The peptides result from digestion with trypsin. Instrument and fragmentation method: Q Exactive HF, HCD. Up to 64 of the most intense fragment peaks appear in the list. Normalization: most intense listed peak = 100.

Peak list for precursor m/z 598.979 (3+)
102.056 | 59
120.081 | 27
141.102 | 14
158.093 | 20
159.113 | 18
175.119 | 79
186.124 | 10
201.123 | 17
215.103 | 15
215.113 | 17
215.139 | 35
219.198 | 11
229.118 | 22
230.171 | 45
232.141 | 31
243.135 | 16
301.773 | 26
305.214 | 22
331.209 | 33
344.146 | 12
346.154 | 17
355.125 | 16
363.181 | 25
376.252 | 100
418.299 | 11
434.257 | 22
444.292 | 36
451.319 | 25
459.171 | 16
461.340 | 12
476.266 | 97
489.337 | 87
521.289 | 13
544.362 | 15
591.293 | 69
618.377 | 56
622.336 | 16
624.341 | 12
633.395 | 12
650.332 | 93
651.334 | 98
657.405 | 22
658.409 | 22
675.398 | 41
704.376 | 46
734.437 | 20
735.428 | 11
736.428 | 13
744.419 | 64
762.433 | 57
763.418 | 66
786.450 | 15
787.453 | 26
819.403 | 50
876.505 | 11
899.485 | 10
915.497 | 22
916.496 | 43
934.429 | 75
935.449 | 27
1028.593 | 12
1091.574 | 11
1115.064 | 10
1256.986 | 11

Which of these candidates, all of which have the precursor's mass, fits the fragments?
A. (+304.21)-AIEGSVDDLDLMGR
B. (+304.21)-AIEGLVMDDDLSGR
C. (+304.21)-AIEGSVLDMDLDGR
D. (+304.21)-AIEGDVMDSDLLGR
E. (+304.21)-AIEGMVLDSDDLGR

Choose A, (+304.21)-AIEGSVDDLDLMGR. Matched b and y ions by option: 13 for A, 6 for B, 8 for C, 6 for D and 6 for E.

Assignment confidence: confident
Identified fragments:
376.252  b1
476.266  y4
489.337  b2
175.119  y1
934.429  y8
591.293  y5
744.419  b5-H2O
102.056  Imm-E
762.433  b5
618.377  b3
819.403  y7
704.376  y6
675.398  b4
215.139  IE-CO internal
232.141  y2
363.181  y3
305.214  intact tag
229.118  DL internal
734.437  a5
158.093  y1-NH3
346.154  y3-NH3
201.123  DL-CO internal
215.113  y2-NH3
459.171  DDLD internal
243.135  IE internal
215.103  VD internal
344.146  DDL internal
461.340  a2
Probable second peptide in the scan: (+304.21)-ESELIEENVLGVR (3+, m/z 597.67): y3 331.209, y4 444.292, b2 521.289, b3 650.332, y6 657.405, b4 763.418, y7 786.450, b5 876.505